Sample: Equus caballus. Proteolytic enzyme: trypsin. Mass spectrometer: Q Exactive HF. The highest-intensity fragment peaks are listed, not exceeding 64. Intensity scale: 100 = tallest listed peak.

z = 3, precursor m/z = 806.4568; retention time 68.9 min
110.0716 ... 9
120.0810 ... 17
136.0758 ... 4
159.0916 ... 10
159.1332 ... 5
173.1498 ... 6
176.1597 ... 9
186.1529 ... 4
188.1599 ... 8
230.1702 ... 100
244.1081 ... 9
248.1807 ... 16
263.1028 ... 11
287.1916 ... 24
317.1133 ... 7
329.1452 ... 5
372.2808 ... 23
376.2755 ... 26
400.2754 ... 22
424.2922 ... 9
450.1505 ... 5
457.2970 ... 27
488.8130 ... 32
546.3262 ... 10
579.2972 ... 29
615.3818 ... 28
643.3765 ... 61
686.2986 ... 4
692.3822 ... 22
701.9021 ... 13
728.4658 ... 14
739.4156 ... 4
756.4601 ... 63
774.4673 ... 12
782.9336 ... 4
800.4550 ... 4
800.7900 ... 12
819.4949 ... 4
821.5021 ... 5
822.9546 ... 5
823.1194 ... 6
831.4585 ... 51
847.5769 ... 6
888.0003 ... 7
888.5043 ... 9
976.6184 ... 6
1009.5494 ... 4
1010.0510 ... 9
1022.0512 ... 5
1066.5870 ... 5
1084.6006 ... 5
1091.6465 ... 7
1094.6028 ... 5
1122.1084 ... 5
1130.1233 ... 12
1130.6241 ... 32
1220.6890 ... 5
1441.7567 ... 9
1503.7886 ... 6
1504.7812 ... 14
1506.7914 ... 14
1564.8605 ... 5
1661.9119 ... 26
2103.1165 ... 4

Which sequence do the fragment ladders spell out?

The neutral mass calculated from the precursor m/z 806.4568 and charge 3+ is 2416.349 Da.

y series read C-terminus first; origin at water plus a proton (19.018):
y1 376.2755: +357.2577 = K(+229.16)
y3 847.5769: +471.3014 = a gap that fits K(+229.16) + N (order open)
y4 976.6184: +129.0415 = E
y5 1091.6465: +115.0281 = D
y6 1220.6890: +129.0425 = E
y(n) 1564.8605: +344.1715 = a stretch that the mass alone does not identify
y(n) 1661.9119: +97.0514 = P
From the final y ion to the full peptide (MH+): 755.44 = a stretch that the mass alone does not identify

Take a proton (1.007) as the start and read the b series from the N-terminus:
b1 287.1916: +286.1843 = G with the terminal +229.16
b2 400.2754: +113.0838 = L/I
b3 457.2970: +57.0216 = G
b4 643.3765: +186.0795 = W
b5 756.4601: +113.0836 = L/I
b(n) 1084.6006: +328.1405 = a stretch that the mass alone does not identify
b(n) 1441.7567: +357.1561 = a stretch that the mass alone does not identify

b 1084.6006 plus y 1564.8605 differs from the neutral mass plus two protons by 231.10 = a stretch that the mass alone does not identify
b 1084.6006 plus y 1220.6890 differs from the neutral mass plus two protons by 113.07 = L/I

What the steps support is (+229.16)-GLGWLP[231.10 Da]LEDE[471.3014 Da]K(+229.16); they leave the rest open. L is written for L/I.

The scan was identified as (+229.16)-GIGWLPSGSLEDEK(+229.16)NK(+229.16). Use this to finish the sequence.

The gap of 231.10 is SGS, calculated 231.086.
The gap of 471.3014 is K(+229.16)N, calculated 471.301.
Calculated mass 2416.357 Da; observed 2416.349 Da.

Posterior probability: 99%
Fragment ions: immonium W (159.0916); intact tag (230.1702); int(GW) (244.1081); b1 (287.1916); int(PSGS) (329.1452); a2 (372.2808); y1 (376.2755); b2 (400.2754); y3²⁺ (424.2922); b3 (457.2970); y4²⁺ (488.8130); y5²⁺ (546.3262); a4 (615.3818); b4 (643.3765); y8-H2O²⁺ (701.9021); a5 (728.4658); y9²⁺ (739.4156); b5 (756.4601); y10²⁺ (782.9336); parent-H2O³⁺ (800.4550); parent-NH3³⁺ (800.7900); y11²⁺ (831.4585); y3 (847.5769); y12²⁺ (888.0003); y12²⁺+i (888.5043); y4 (976.6184); y14²⁺ (1009.5494); y14²⁺+i (1010.0510); b9-H2O (1066.5870); b9 (1084.6006); y5 (1091.6465); y6 (1220.6890); b12 (1441.7567); y10 (1564.8605); y11 (1661.9119)